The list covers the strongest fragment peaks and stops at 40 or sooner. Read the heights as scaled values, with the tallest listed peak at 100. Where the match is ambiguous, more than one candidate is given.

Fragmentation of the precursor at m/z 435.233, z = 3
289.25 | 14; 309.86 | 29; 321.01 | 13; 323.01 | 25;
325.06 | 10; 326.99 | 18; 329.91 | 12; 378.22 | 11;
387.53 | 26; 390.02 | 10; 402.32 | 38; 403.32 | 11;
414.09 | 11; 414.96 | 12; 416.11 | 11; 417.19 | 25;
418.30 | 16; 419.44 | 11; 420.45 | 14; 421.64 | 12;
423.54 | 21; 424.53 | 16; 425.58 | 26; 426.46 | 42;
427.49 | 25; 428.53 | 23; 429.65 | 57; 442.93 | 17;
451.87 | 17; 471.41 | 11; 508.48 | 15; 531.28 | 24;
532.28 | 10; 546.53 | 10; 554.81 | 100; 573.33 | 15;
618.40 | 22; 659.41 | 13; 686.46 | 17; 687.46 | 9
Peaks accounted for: 402.32 y4, 423.54 y8^2+, 531.28 y10^2+ +TD, 659.41 b6, 451.87 b8^2+ +SR, 429.65 precursor-18^3+, 403.32 y4 13C
What it could be:
#1 ELTDAESRALAK (good)
PTMs: none; Formula: C54H94N16O21; Intensity explained: 22%; Protein match: Transcription factor EB (TFEB, P19484)

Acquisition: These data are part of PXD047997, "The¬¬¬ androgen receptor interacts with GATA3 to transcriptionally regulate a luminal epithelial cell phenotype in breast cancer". The biological source of the sample is Homo sapiens. Recorded for this sample: material: breast cancer cell line chromatin; extract: chromatin immunoprecipitation (RIME). Proteolytic enzyme: trypsin. Peptides were fragmented with CID and the spectra were recorded on LTQ Orbitrap Velos. MS2 resolution: low (0.5 m/z tolerance).